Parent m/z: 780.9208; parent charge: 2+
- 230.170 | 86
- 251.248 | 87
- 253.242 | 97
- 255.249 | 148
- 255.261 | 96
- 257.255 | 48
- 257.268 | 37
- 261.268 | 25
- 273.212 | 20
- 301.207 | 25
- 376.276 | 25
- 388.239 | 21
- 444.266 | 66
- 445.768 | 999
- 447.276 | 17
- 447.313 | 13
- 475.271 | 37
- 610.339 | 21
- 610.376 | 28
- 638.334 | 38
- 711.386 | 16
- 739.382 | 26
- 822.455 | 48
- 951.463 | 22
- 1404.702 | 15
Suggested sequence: [TMT6plex]-ASSYTPDYAK[TMT6plex] [confident, 99%]
Modified residues: a TMT 6/10/11-plex tag on the N-terminus and a TMT 6/10/11-plex tag on K10
Molecular formula: C65[13C]8H111N13[15N]2O22
Monoisotopic mass: 1559.8237 Da
Matched intensity: 22%
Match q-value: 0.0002
Precursor neutral mass: 1559.827 Da
Order not fixed by the main ion series: P6-D7
Peak annotations:
- 230.170 | 86 = whole tag
- 251.248 | 87 = unassigned
- 253.242 | 97 = unassigned
- 255.249 | 148 = unassigned
- 255.261 | 96 = unassigned
- 257.255 | 48 = unassigned
- 257.268 | 37 = unassigned
- 261.268 | 25 = unassigned
- 273.212 | 20 = a1
- 301.207 | 25 = b1
- 376.276 | 25 = y1
- 388.239 | 21 = b2
- 444.266 | 66 = unassigned
- 445.768 | 999 = unassigned
- 447.276 | 17 = a3
- 447.313 | 13 = y2
- 475.271 | 37 = b3
- 610.339 | 21 = a4
- 610.376 | 28 = y3
- 638.334 | 38 = b4
- 711.386 | 16 = a5
- 739.382 | 26 = b5
- 822.455 | 48 = y5
- 951.463 | 22 = b7
- 1404.702 | 15 = unassigned

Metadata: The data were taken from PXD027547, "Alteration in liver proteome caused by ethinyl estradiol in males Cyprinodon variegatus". Source species: Cyprinodon variegatus. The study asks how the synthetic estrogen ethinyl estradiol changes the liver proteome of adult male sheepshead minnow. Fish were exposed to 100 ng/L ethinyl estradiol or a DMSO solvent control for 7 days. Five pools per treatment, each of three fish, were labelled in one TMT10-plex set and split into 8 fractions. Experimental condition: run type: fraction series; material: liver; sex: male; TMT mix: 5 ethinyl estradiol 100 ng/L pools and 5 solvent control (DMSO) pools; time: 7 days exposure. The enzyme used for digestion was trypsin. Spectra were acquired on LTQ Orbitrap Elite.